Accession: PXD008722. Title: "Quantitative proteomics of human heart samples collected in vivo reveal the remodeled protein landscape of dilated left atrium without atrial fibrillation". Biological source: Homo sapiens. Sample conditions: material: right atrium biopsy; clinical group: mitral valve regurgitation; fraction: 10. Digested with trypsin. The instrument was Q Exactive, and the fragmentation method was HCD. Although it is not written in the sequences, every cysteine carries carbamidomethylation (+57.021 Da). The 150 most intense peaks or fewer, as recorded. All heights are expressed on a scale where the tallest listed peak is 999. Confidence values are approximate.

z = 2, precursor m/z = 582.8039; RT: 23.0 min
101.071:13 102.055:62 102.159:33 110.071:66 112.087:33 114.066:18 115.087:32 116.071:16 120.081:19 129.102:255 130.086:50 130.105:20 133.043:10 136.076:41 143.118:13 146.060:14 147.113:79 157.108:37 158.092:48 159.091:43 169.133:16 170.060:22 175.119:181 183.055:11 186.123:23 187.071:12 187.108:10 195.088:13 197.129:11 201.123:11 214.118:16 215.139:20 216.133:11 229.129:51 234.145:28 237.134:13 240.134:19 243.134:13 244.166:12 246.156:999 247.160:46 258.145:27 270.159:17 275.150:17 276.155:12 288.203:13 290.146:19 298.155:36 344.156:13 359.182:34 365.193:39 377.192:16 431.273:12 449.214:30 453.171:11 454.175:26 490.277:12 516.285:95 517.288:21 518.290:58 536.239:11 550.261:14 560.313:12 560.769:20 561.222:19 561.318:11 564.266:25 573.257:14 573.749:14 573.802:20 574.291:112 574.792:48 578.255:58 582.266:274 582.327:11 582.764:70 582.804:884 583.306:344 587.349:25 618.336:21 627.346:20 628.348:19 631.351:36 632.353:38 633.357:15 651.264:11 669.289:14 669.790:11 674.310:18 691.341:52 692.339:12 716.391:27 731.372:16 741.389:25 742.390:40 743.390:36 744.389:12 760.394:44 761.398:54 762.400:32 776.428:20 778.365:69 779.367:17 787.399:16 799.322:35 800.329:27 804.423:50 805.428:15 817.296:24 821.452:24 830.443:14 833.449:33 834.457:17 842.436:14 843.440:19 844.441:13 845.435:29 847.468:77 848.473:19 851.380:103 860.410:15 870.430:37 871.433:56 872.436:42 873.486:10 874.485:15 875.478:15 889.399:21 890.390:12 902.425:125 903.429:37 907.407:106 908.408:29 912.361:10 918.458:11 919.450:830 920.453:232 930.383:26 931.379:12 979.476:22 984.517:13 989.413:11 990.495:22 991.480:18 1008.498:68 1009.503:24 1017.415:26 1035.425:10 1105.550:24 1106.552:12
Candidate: RYEEILDAR
Match confidence: 99%
Alternatives: n/a
Modified residues: none | Calculated monoisotopic mass: 1163.5935 Da | Precursor error: -0.2 ppm | Backbone bonds with an ion: 8 of 8 | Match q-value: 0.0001 | Protein match: Golgin subfamily A member 4 (GOLGA4, Q13439)
Ion assignments:
- imm. E, 102.055
- imm. R-NH3, 112.087
- imm. Y, 136.076
- y1-H2O, 157.108
- y1-NH3, 158.092
- y1, 175.119
- int. DA, 187.071
- int. EI-CO, 215.139
- y2-NH3, 229.129
- int. EI, 243.134
- y2, 246.156
- y2 isotope, 247.160
- y3-NH3, 344.156
- b3, 449.214
- a4, 550.261
- p-H2O++, 573.802
- p-NH3++, 574.291
- p-NH3++ isotope, 574.792
- b4, 578.255
- p++, 582.804
- p++ isotope, 583.306
- y5, 587.349
- b5-NH3, 674.310
- b5, 691.341
- b5 isotope, 692.339
- y6, 716.391
- a6, 776.428
- b6-NH3, 787.399
- b6, 804.423
- b6 isotope, 805.428
- y7, 845.435
- b7-NH3, 902.425
- b7-NH3 isotope, 903.429
- b7, 919.450
- b7 isotope, 920.453
- b8, 990.495
- y8-NH3, 991.480
- y8, 1008.498
- y8 isotope, 1009.503